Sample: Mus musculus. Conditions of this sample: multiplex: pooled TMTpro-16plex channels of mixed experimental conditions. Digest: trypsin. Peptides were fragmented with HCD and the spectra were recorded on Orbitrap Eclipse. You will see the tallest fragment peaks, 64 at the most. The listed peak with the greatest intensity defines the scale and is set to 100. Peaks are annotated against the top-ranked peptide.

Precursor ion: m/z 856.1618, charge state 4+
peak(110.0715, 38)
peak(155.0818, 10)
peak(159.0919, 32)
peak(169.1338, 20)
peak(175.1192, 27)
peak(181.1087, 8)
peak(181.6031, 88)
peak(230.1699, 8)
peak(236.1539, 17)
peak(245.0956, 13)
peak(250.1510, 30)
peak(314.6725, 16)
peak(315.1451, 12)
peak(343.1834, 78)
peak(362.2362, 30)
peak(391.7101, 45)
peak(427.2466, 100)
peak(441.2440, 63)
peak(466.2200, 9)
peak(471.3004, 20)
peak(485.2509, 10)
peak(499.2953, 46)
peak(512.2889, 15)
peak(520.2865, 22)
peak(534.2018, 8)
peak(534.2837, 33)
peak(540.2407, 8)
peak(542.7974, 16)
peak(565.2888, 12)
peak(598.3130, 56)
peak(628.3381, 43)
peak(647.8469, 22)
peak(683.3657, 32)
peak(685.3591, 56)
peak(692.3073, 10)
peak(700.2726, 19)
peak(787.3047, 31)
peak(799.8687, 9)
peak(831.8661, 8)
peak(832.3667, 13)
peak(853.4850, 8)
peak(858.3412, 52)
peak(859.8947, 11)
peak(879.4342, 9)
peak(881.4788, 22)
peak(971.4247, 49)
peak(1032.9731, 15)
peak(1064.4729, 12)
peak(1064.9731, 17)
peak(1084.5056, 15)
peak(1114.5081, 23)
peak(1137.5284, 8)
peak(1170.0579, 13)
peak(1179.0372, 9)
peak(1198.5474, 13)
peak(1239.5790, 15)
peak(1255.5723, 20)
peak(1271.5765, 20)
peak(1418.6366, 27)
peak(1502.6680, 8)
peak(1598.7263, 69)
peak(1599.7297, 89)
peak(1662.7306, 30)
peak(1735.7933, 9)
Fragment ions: 175.12 y1, 540.24 y4, 700.27 y5, 787.30 y6, 858.34 y7, 971.42 y8, 1084.51 y9, 1198.55 y10, 1255.57 y11, 1418.64 y12, 1662.73 y14, 831.87 y14^2, 1064.47 y18^2, 362.24 b1, 499.30 b2, 250.15 b2^2, 628.34 b3, 314.67 b3^2, 685.36 b4, 343.18 b4^2, 391.71 b5^2, 881.48 b6, 441.24 b6^2, 534.28 b7^2, 598.31 b8^2, 647.85 b9^2, 683.37 b10^2, 1598.73 y14-CH4SO, 799.87 y14-CH4SO^2, 1735.79 y15-CH4SO, 471.30 a2, 853.49 a6, 155.08 internal GP, 245.10 internal PM[+15.9949], 315.15 internal WQ, 466.22 internal AWAH, 485.25 internal WQVA, 692.31 internal PM[+15.9949]YGNI, 110.07 imm(H), 159.09 imm(W), 832.37 y14^2 iso1, 1064.97 y18^2 iso1, 1599.73 y14-CH4SO iso1
Sequences that fit:
1) [+304.2071]-GHEGPVWQVAWAHPM[+15.9949]YGNILASC[+57.0215]SYDR - confident, 99%
Chemical formula: C147[13C]7H222N40[15N]2O43S2
Calculated monoisotopic mass: 3420.6093 Da
Precursor mass error: +2.6 ppm
Backbone bonds with an ion: 21 of 26
Protein match: Protein SEC13 homolog (Sec13, Q9D1M0)
Protein's organism: Mus musculus
Measured neutral mass: 3420.618 Da
Order not fixed by the main ion series: W11-H13, P14-M15, S24-D26